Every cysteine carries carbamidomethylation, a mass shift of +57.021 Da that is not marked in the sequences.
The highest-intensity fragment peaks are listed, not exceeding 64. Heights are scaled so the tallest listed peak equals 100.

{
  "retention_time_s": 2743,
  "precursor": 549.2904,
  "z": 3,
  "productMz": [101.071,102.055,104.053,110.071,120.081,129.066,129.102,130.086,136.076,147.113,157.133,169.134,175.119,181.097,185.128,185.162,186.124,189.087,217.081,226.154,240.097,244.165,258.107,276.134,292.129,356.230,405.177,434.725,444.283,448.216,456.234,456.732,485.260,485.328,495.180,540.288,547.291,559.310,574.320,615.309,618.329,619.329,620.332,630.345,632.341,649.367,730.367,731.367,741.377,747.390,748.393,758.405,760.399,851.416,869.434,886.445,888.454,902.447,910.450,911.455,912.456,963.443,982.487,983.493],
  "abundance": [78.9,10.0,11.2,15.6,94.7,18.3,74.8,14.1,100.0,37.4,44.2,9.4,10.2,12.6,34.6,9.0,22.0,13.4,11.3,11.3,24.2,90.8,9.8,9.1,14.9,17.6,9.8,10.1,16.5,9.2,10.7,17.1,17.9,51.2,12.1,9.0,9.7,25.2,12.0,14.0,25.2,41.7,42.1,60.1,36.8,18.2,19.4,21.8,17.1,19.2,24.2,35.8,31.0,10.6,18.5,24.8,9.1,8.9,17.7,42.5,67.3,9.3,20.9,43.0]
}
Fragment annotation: 147.11 -> y1 +K, 244.17 -> y2 +P, 444.28 -> y4 +SL, 559.31 -> y5 +D, 630.35 -> y6 +A, 758.41 -> y7 +Q, 356.23 -> b3 +KVQ, 632.34 -> b5 +EF, 760.40 -> b6 +Q, 888.45 -> b7 +Q, 129.10 -> y1-H2O, 130.09 -> y1-NH3, 226.15 -> y2-H2O, 741.38 -> y7-NH3, 869.43 -> y8-NH3, 434.73 -> y8-H2O 2+, 615.31 -> b5-NH3, 405.18 -> int(QEF), 101.07 -> Imm-Q, 102.06 -> Imm-E, 120.08 -> Imm-F
Plausible peptides:
1. KVQEFQQQADSLPK | firm
Modified residues: none
Elemental formula: C72H116N20O24
Monoisotopic mass: 1644.8471 Da
Explained intensity: 42%
Backbone bonds with an ion: 9 of 13
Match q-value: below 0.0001

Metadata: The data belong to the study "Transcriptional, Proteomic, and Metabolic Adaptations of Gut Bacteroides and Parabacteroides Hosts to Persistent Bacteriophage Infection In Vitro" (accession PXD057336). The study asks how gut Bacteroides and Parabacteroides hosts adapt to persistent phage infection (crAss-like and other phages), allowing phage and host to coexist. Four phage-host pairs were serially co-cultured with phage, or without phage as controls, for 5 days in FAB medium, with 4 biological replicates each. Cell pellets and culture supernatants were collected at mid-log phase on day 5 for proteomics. The peptides come from proteins digested with trypsin. Mass spectrometer Orbitrap Exploris 480, fragmentation HCD.